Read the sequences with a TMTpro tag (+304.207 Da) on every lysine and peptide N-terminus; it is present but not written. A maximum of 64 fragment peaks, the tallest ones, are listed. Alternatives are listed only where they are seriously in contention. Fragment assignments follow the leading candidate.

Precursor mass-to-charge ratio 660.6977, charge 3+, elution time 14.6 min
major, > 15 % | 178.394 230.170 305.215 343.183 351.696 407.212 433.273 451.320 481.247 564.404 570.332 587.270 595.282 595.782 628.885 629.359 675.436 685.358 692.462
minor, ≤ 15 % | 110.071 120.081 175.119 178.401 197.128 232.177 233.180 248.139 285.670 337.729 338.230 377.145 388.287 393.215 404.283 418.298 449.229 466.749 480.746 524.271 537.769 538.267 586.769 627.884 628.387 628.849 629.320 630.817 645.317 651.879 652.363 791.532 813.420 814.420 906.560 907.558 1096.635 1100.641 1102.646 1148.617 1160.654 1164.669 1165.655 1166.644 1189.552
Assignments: 451.320 y1, 564.404 y2, 692.462 y3, 791.532 y4, 906.560 y5, 433.273 b1, 570.332 b2, 285.670 b2^2+, 685.358 b3, 343.183 b3^2+, 813.420 b4, 407.212 b4^2+, 480.746 b5^2+, 537.769 b6^2+, 1189.552 b7, 595.282 b7^2+, 675.436 y3-NH3, 586.769 b7-NH3^2+, 377.145 int. FND, 110.071 immonium H, 120.081 immonium F, 305.215 cleaved tag, 814.420 b4 13C, 907.558 y5 13C
Possible peptides:
  QHDQFNDVQIK (very strong)
Elemental formula: C75[13C]14H140N20[15N]4O26
Backbone bonds with an ion: 10 of 10
From protein: Cell division control protein 3 (CDC3, P32457)
Protein positions: 20-30
Organism: Saccharomyces cerevisiae
Measured neutral mass: 1979.071 Da
Stretches of unproven order: none

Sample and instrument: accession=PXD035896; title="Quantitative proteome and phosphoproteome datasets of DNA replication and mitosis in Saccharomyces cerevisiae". Material from Saccharomyces cerevisiae was analysed. The study profiles proteome and phosphoproteome changes during S-phase progression and mitotic arrest in budding yeast. Triplicate cultures were synchronized in G1 with alpha factor and released into fresh medium (harvested at 30 and 40 min, early and late S-phase) or into nocodazole (harvested at 90 min, mitotic arrest). Samples were multiplexed with TMT isobaric tags. Recorded for this sample: strain: W303; material: cells; genotype: wild type; medium: YEPD (yeast extract, peptone, glucose); method: TMT isobaric labelling. Protease used: trypsin. The method of fragmentation was HCD.